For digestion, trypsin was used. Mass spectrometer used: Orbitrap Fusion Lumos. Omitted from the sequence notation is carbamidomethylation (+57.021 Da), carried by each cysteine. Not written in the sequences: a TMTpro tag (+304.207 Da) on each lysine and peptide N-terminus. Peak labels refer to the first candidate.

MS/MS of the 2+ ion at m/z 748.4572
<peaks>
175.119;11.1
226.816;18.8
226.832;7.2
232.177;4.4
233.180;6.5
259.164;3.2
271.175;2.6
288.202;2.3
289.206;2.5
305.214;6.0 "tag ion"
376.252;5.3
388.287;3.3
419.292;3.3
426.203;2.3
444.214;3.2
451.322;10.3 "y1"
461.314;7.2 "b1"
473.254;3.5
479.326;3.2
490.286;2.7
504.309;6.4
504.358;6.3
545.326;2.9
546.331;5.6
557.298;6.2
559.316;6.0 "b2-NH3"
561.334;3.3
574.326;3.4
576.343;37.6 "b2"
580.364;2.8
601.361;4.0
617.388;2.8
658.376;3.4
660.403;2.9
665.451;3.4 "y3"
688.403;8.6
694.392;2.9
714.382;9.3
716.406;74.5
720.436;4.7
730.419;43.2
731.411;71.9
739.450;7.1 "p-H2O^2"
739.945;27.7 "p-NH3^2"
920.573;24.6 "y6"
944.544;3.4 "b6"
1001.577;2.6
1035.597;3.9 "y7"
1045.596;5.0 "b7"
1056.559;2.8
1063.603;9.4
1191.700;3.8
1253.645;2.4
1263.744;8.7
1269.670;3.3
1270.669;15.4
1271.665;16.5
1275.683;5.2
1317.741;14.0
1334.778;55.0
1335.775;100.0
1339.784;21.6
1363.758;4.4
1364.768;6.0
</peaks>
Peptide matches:
- RDPASLTK (0.95)
Elemental formula: C53[13C]14H116N14[15N]4O19
Calculated monoisotopic mass: 1494.9015 Da
Bond coverage: 5 of 7
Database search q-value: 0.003
Neutral mass: 1494.900 Da